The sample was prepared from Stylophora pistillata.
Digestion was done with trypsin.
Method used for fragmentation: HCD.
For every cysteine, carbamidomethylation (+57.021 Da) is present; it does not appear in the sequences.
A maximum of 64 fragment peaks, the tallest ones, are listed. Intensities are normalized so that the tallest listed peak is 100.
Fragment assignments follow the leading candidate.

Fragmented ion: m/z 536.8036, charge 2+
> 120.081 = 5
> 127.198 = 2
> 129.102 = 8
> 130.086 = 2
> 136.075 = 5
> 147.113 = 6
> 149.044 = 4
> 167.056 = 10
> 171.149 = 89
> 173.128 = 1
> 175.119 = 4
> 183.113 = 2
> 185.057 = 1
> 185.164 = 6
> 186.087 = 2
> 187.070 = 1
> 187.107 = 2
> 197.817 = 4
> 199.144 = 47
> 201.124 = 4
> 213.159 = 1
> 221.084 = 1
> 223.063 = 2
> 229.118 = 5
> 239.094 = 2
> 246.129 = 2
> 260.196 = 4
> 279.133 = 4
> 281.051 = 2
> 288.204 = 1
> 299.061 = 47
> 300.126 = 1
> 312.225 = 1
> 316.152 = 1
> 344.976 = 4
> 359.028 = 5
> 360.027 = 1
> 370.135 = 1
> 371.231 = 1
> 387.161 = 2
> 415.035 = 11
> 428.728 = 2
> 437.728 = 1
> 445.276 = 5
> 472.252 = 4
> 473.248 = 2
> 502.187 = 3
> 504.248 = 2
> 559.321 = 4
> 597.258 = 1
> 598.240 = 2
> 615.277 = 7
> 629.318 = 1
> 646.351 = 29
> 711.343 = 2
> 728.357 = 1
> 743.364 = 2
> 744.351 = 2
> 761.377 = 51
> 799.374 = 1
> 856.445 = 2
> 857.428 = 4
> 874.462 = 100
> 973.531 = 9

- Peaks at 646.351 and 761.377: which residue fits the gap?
  The separation is 115.026, consistent with aspartate (D) at residue mass 115.027.

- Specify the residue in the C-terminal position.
  Lysine (K)

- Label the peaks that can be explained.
  * 147.113 = y1 +K
* 260.196 = y2 +I
* 445.276 = y4 +GQ
* 559.321 = y5 +N
* 646.351 = y6 +S
* 761.377 = y7 +D
* 874.462 = y8 +I
* 973.531 = y9 +V
* 199.144 = b2 +VV
* 312.225 = b3 +I
* 129.102 = y1-H2O
* 130.086 = y1-NH3
* 371.231 = y3-NH3
* 629.318 = y6-NH3
* 743.364 = y7-H2O
* 744.351 = y7-NH3
* 856.445 = y8-H2O
* 857.428 = y8-NH3
* 428.728 = y8-H2O²⁺
* 171.149 = a2
* 185.164 = internal-VI-CO
* 186.087 = internal-GQ
* 201.124 = internal-ID-CO
* 213.159 = internal-VI
* 229.118 = internal-ID
* 316.152 = internal-IDS
* 387.161 = internal-SNGQ

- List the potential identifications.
  VVIDSNGQIK, high, 99%

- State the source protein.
  Major vault protein (MVP, A0A2B4S2W7), residues 82 to 91.

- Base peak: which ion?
  The ion y8 accounts for m/z 874.462: the last 8 residues (IDSNGQIK), charge 1+.